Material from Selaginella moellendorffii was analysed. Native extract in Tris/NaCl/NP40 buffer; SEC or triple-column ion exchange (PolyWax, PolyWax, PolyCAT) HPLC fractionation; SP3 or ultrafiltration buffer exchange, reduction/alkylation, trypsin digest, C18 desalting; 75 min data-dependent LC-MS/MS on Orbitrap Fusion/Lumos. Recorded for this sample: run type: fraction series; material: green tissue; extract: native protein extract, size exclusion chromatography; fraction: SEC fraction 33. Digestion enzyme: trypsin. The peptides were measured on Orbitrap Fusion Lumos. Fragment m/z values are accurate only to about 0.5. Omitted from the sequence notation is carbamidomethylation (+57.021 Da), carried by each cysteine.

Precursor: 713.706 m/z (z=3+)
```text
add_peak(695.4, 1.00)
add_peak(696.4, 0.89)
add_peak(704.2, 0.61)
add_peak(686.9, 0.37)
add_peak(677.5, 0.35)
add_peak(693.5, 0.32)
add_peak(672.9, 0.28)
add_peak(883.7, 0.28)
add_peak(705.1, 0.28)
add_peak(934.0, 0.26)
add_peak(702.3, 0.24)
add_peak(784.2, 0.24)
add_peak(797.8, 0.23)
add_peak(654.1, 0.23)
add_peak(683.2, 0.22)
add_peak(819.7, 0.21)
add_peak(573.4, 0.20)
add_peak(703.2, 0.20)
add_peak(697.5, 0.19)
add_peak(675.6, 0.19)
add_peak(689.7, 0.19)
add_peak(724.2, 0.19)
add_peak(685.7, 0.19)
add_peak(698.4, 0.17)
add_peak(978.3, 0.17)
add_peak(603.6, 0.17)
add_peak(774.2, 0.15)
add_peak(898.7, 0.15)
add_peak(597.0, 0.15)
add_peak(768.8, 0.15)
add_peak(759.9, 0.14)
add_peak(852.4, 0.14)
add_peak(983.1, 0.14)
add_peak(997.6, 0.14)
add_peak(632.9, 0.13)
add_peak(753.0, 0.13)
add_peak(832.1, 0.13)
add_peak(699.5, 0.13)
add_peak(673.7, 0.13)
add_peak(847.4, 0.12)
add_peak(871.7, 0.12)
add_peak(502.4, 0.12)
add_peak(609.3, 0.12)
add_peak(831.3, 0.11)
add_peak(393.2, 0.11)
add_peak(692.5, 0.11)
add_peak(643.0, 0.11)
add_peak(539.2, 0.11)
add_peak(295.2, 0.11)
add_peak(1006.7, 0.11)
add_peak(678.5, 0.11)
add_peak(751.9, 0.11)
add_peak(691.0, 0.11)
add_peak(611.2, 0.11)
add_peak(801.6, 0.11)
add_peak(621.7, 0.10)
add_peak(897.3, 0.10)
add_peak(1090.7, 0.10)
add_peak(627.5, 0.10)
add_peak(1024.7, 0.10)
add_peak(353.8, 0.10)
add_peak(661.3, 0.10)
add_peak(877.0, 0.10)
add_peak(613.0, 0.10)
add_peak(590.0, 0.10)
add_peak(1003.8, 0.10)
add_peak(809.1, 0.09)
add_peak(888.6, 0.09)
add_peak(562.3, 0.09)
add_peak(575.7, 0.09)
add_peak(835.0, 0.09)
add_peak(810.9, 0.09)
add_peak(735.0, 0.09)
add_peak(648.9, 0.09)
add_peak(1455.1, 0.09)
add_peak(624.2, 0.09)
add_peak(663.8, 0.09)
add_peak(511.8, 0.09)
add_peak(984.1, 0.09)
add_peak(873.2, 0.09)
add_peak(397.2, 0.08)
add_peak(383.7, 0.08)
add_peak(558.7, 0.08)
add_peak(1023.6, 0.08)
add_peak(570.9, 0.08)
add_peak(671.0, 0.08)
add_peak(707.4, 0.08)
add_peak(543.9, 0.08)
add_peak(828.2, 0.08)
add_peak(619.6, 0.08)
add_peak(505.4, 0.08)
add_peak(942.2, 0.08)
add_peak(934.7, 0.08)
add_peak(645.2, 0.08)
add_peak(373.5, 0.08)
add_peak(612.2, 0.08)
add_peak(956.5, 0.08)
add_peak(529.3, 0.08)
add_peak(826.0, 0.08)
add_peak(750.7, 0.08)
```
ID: ATGIIQEYFLSDDIAEVVR
Assignment confidence: fairly confident, 90%
Chemical formula: C96H151N23O32 | Intensity explained: 14% | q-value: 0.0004 | Measured neutral mass: 2138.096 Da
Fragment matches:
| m/z | ion |
|---|---|
| 573.4 | y5 |
| 801.6 | y7 |
| 1023.6 | b9 |
| 784.2 | b14++ |
| 819.7 | b15++ |
| 983.1 | b18++ |
| 695.4 | b7-H2O |
| 502.4 | y4 or y9++ |